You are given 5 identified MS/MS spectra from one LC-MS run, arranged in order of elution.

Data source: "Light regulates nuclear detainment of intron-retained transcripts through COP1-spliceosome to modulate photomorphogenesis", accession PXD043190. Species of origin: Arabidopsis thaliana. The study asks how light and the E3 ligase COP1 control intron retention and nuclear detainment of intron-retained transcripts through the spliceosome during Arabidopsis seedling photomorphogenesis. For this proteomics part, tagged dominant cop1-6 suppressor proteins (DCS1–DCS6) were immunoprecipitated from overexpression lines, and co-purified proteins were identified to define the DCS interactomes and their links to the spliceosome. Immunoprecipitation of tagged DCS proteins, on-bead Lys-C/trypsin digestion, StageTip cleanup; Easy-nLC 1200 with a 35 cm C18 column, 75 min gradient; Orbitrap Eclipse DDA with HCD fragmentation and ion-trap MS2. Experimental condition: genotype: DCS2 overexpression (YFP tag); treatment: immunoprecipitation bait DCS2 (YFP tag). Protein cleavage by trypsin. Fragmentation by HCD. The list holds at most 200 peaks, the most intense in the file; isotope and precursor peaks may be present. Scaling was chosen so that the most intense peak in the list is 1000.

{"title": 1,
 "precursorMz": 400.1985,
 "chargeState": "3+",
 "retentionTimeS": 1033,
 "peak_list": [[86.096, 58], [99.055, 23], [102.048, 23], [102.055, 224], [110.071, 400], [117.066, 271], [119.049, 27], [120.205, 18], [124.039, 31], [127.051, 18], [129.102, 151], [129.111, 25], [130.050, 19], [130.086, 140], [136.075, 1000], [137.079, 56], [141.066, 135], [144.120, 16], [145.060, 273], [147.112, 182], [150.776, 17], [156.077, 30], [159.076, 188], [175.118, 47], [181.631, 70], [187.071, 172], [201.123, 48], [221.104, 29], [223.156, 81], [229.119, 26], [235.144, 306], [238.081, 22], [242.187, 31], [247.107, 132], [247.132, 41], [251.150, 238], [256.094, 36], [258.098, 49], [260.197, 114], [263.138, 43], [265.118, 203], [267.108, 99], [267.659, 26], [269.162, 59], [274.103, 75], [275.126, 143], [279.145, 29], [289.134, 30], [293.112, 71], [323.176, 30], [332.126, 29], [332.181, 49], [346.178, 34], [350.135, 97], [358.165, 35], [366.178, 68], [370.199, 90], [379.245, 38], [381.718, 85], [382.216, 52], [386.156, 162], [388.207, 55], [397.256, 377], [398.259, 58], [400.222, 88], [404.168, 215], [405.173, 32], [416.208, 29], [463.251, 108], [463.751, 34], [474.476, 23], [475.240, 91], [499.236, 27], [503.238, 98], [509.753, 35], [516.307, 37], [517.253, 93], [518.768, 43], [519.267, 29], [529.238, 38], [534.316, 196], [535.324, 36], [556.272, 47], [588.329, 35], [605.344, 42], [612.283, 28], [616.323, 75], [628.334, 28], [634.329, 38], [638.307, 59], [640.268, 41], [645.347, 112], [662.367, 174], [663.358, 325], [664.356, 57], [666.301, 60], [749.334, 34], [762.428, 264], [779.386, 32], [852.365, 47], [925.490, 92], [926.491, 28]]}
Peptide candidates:
1. SGEYVEHHLK (prob. 99%)
Modifications: none | Theoretical neutral mass: 1197.5778 Da | Explained intensity: 80% | Bond coverage: 9 of 9 | Order not fixed by the main ion series: none
Peaks accounted for: immonium L/I at 86.10, immonium E at 102.06, immonium H at 110.07, a2 at 117.07, b2-H2O at 127.05, y1-H2O at 129.10, y1-NH3 at 130.09, immonium Y at 136.08, immonium Y iso1 at 137.08, b2 at 145.06, y1 at 147.11, int GE-CO at 159.08, int GE at 187.07, int VE-CO at 201.12, int HL-CO at 223.16, int VE at 229.12, int YV-CO at 235.14, y2-H2O at 242.19, int HH-CO at 247.13, int HL at 251.15, b3-H2O at 256.09, y2 at 260.20, int YV at 263.14, int EY-CO at 265.12, int EH at 267.11, y4 2+ at 267.66, b3 at 274.10, int HH at 275.13, int EY at 293.11, y5-H2O 2+ at 323.18, int GEY-H2O at 332.13, y5 2+ at 332.18, int GEY at 350.14, int VEH at 366.18, y3-H2O at 379.25, y6 2+ at 381.72, y6 2+ iso1 at 382.22, int EHH-H2O at 386.16, int HHL at 388.21, y3 at 397.26, y3 iso1 at 398.26, int EHH at 404.17, int EHH iso1 at 405.17, y7 2+ at 463.25, y7 2+ iso1 at 463.75, int VEHH at 503.24, y4-H2O at 516.31, int EHHL at 517.25, y8-H2O 2+ at 518.77, y8-H2O 2+ iso1 at 519.27, int YVEH at 529.24, y4 at 534.32, y4 iso1 at 535.32, y9 2+ at 556.27, y5-H2O at 645.35, y5 at 663.36, y5 iso1 at 664.36, y6 at 762.43, y7 at 925.49, y7 iso1 at 926.49

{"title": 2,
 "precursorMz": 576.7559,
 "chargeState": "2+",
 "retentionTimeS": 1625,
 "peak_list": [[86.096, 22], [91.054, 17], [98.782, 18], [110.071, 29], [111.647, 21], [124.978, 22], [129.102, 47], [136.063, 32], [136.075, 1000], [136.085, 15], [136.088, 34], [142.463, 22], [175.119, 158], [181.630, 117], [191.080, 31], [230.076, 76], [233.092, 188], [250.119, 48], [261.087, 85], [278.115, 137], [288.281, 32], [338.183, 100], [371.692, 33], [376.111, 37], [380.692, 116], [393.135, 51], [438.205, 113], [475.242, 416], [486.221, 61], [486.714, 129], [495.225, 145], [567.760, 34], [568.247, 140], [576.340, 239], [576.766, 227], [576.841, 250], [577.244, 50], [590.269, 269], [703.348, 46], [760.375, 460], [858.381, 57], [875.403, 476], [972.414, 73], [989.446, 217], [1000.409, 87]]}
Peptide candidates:
1. YNDGLDHYR (prob. 99%)
Modifications: none | Theoretical neutral mass: 1151.4996 Da | Explained intensity: 74% | Bond coverage: 8 of 8 | Order not fixed by the main ion series: none
Peaks accounted for: immonium L/I at 86.10, immonium H at 110.07, immonium Y at 136.08, y1 at 175.12, int ND at 230.08, a2 at 250.12, b2-NH3 at 261.09, b2 at 278.12, y2 at 338.18, b3-NH3 at 376.11, y6 2+ at 380.69, y7 2+ at 438.21, y3 at 475.24, y8-H2O 2+ at 486.22, y8-NH3 2+ at 486.71, y8 2+ at 495.23, p-NH3 2+ at 568.25, y4 at 590.27, y5 at 703.35, y6 at 760.38, y7-NH3 at 858.38, y7 at 875.40, y8-NH3 at 972.41, y8 at 989.45

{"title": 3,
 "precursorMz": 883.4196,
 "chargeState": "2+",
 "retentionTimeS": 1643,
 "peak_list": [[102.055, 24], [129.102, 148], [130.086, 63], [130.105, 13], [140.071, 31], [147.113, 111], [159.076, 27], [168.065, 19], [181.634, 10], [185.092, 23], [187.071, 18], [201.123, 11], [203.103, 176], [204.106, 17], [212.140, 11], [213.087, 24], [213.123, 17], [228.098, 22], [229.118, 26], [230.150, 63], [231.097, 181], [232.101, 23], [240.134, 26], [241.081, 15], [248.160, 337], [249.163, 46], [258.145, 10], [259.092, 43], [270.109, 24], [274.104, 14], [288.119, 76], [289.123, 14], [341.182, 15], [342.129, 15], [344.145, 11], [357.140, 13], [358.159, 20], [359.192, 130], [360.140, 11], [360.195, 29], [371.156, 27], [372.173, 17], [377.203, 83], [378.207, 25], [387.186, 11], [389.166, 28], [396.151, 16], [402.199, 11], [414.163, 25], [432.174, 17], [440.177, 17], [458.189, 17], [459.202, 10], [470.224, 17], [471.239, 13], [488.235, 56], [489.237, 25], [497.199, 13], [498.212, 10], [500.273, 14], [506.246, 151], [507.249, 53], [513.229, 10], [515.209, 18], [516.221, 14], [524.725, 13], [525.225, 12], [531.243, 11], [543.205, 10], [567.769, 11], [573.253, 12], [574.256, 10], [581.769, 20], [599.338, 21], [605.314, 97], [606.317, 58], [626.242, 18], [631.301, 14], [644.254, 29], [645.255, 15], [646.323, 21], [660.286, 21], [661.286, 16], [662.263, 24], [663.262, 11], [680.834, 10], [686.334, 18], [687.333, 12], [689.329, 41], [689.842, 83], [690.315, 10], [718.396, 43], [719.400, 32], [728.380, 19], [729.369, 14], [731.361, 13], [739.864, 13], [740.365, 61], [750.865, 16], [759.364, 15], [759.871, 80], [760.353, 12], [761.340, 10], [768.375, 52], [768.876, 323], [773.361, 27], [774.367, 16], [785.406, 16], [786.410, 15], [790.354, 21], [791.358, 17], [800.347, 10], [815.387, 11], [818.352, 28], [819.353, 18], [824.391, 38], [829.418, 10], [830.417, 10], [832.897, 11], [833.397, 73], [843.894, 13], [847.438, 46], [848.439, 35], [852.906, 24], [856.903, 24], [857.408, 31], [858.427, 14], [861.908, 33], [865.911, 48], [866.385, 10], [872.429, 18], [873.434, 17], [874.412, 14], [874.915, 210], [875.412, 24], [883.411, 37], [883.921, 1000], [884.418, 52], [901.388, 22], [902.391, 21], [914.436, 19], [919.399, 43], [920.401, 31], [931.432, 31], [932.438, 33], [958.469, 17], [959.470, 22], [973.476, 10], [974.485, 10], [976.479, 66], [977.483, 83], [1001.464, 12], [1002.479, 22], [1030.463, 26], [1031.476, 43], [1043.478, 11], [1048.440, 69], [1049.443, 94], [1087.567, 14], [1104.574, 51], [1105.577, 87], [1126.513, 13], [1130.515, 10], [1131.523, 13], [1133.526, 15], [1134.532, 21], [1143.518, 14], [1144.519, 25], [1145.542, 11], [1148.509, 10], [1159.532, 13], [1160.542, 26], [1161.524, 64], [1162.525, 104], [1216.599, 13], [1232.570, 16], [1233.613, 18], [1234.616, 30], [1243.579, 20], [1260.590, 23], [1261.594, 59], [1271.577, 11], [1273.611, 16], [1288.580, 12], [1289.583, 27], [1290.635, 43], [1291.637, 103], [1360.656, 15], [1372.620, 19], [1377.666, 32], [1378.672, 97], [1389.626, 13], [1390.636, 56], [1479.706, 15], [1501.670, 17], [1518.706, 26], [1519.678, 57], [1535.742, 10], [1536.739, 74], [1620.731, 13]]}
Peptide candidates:
1. TEGTSGEKEEIVEETK (prob. 99%)
Modifications: none | Theoretical neutral mass: 1764.8265 Da | Explained intensity: 49% | Bond coverage: 15 of 15 | Order not fixed by the main ion series: none
Peaks accounted for: immonium E at 102.06, y1-H2O at 129.10, y1-NH3 at 130.09, y1-H2O iso1 at 130.11, y1 at 147.11, int GT at 159.08, int EG at 187.07, int VE-CO at 201.12, a2 at 203.10, a2 iso1 at 204.11, b2-H2O at 213.09, int VE at 229.12, y2-H2O at 230.15, b2 at 231.10, b2 iso1 at 232.10, int EK-H2O at 240.13, int EE-H2O at 241.08, y2 at 248.16, y2 iso1 at 249.16, int EK at 258.15, int EE at 259.09, b3-H2O at 270.11, int SGE at 274.10, b3 at 288.12, b3 iso1 at 289.12, int EET-H2O at 342.13, int VEE at 358.16, y3-H2O at 359.19, int EET at 360.14, y3-H2O iso1 at 360.20, b4-H2O at 371.16, int EEI at 372.17, y3 at 377.20, y3 iso1 at 378.21, int EKE at 387.19, b4 at 389.17, int SGEK at 402.20, b5-H2O at 458.19, y4-H2O at 488.24, y4-H2O iso1 at 489.24, int KEEI at 500.27, y4 at 506.25, y4 iso1 at 507.25, b6-H2O at 515.21, b10 2+ at 524.73, b10 2+ iso1 at 525.23, y5 at 605.31, y5 iso1 at 606.32, b7-H2O at 644.25, b7-H2O iso1 at 645.26, b7 at 662.26, b7 iso1 at 663.26, y12-NH3 2+ at 680.83, y6 at 718.40, y6 iso1 at 719.40, y13 2+ at 739.86, y14-H2O 2+ at 759.36, y14-NH3 2+ at 759.87, y14 2+ at 768.38, b8 at 790.35, b8 iso1 at 791.36, y15-NH3 2+ at 824.39, y7-H2O at 829.42, y7-H2O iso1 at 830.42, y15 2+ at 832.90, y7 at 847.44, y7 iso1 at 848.44, p-H2O 2+ at 874.41, p-NH3 2+ at 874.92, p-NH3 2+ iso1 at 875.41, b9-H2O at 901.39, b9-H2O iso1 at 902.39, b9 at 919.40, b9 iso1 at 920.40, y8-H2O at 958.47, y8 at 976.48, b10 at 1048.44, y9 at 1104.57, a11 at 1133.53, b11-H2O at 1143.52, b11 at 1161.52, y10-NH3 at 1216.60, y10 at 1233.61, b12-NH3 at 1243.58, b12 at 1260.59, y11-NH3 at 1273.61, y11 at 1290.64, y12-NH3 at 1360.66, b13-NH3 at 1372.62, y12 at 1377.67, b13 at 1389.63, b14-NH3 at 1501.67, y14 at 1535.74

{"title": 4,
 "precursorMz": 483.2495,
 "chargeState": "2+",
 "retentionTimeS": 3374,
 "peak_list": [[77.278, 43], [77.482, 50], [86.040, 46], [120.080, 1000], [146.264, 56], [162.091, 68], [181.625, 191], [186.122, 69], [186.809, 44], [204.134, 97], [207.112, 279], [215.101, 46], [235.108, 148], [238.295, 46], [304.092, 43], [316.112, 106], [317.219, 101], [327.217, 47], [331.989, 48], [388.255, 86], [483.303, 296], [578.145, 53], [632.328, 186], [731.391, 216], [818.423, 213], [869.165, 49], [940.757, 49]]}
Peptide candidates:
1. FSVDEAIGK (prob. 99%)
Modifications: none | Theoretical neutral mass: 964.4866 Da | Explained intensity: 69% | Bond coverage: 6 of 8 | Order not fixed by the main ion series: D4-E5, G8-K9
Peaks accounted for: immonium F at 120.08, y2-H2O at 186.12, y2 at 204.13, a2 at 207.11, int VD at 215.10, b2 at 235.11, int DEA at 316.11, y3 at 317.22, y4 at 388.26, y6 at 632.33, y7 at 731.39, y8 at 818.42

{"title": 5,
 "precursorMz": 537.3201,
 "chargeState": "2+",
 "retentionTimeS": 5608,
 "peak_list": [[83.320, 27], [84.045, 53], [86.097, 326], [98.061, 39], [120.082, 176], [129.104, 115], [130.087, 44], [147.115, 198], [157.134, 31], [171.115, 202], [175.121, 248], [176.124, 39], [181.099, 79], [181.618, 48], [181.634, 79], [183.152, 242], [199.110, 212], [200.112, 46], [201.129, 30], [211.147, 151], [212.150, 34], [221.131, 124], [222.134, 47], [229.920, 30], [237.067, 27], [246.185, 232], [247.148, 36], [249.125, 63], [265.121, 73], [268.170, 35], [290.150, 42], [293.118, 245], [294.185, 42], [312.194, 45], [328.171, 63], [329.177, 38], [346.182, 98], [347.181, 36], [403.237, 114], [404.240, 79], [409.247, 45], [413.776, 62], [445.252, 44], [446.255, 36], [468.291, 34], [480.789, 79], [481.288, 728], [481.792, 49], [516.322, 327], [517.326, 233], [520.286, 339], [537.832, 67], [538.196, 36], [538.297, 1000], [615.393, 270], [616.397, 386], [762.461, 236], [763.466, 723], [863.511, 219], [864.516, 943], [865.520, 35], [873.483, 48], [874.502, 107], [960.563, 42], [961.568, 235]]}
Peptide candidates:
1. LPTFVLIDR (prob. 99%)
Modifications: none | Theoretical neutral mass: 1072.6281 Da | Explained intensity: 30% | Bond coverage: 8 of 8 | Order not fixed by the main ion series: none
Peaks accounted for: immonium L/I at 86.10, immonium F at 120.08, y1 at 175.12, y1 iso1 at 176.12, a2 at 183.15, b2 at 211.15, b2 iso1 at 212.15, y2 at 290.15, b3-H2O at 294.19, b3 at 312.19, int PTF-H2O at 328.17, int PTF at 346.18, y3 at 403.24, int PTFV at 445.25, y8 2+ at 480.79, y4 at 516.32, y4 iso1 at 517.33, y5 at 615.39, y6 at 762.46, y7 at 863.51, y8 at 960.56